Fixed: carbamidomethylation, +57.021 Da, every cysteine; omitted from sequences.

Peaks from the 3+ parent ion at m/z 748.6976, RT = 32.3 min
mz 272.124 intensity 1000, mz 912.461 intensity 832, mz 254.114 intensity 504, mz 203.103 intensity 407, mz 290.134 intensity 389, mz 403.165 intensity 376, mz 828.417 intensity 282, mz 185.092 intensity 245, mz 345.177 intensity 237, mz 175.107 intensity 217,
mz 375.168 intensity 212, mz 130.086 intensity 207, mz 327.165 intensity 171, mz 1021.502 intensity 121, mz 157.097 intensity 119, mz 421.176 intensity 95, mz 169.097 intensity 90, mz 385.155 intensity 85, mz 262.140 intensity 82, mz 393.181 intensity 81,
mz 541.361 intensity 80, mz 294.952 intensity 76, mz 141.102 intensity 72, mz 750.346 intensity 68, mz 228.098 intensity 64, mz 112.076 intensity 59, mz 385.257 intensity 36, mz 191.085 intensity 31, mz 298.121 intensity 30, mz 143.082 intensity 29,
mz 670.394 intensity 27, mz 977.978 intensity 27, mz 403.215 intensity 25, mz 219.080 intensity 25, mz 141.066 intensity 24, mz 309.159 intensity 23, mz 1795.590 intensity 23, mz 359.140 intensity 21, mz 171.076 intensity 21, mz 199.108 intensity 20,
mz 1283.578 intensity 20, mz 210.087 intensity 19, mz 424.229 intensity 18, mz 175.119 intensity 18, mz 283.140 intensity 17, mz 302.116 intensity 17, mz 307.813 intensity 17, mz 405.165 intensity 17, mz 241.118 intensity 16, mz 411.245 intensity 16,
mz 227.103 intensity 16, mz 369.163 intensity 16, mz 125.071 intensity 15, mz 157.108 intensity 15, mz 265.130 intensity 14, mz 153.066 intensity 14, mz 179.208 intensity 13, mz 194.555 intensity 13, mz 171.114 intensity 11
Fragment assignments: 141.102 (PA-CO internal), 157.108 (y1-H2O), 169.097 (PA internal), 171.114 (PT-CO internal), 175.107 (a2), 175.119 (y1), 185.092 (b2-H2O), 191.085 (SM-CO internal), 199.108 (PT internal), 203.103 (b2), 219.080 (SM internal), 227.103 (PE internal), 262.140 (a3), 272.124 (b3-H2O), 290.134 (b3), 385.257 (y3), 393.181 (a4), 403.165 (b4-H2O), 421.176 (b4), 541.361 (y4), 670.394 (y5), 828.417 (y14(2+)), 912.461 (y16(2+)), 977.978 (y17(2+)), 1021.502 (y18(2+))
ID: TTSMPAPTTTTPEEEERPLR - high
Mass error: -1.3 ppm; Share of listed intensity explained: 67%; Protein match: Soluble scavenger receptor cysteine-rich domain-containing protein SSC5D (SSC5D, A1L4H1); Position in protein: 1551-1570; Species: Homo sapiens

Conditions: In terms of species, the sample is from Homo sapiens. Spectra were acquired by HCD fragmentation.